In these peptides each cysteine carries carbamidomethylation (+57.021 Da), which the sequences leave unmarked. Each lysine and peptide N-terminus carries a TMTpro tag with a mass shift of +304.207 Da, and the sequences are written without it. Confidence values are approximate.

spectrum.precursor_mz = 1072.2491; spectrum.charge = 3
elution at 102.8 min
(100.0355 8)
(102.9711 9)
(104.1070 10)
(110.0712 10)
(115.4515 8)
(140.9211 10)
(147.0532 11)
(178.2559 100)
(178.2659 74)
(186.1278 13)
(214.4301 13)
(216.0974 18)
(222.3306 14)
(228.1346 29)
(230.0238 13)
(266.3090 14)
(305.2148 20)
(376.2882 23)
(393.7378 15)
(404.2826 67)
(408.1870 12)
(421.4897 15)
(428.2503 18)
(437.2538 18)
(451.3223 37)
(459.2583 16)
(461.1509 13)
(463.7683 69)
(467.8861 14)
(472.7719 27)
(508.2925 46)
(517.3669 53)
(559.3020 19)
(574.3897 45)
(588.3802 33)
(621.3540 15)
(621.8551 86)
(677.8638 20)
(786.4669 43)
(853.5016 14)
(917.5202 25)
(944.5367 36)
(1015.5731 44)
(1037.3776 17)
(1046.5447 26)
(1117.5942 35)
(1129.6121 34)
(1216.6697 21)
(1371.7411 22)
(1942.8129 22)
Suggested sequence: VLGPDSAANLELINTWVAENTNHK, 0.99
Molecular formula: C130[13C]14H230N34[15N]4O44; Monoisotopic mass: 3213.7279 Da; Explained intensity: 48%; Bond coverage: 14 of 23; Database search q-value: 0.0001; Residues the ladder does not order: P4-D5, S6-A7, L10-E11, L12-W16, N20-N22
Peak assignments: 451.32 = y1 | 588.38 = y2 | 917.52 = y5 | 459.26 = y5(2+) | 1046.54 = y6 | 1117.59 = y7 | 559.30 = y7(2+) | 1216.67 = y8 | 404.28 = b1 | 517.37 = b2 | 574.39 = b3 | 786.47 = b5 | 944.54 = b7 | 1015.57 = b8 | 1129.61 = b9 | 1371.74 = b11 | 376.29 = a1 | 216.10 = NT internal | 228.13 = NL internal | 110.07 = imm H | 305.21 = cleaved tag

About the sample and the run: Organism of origin: Mus musculus. The sample: material: heart. The digesting enzyme was trypsin. How were the spectra acquired? On Orbitrap Fusion Lumos, using HCD.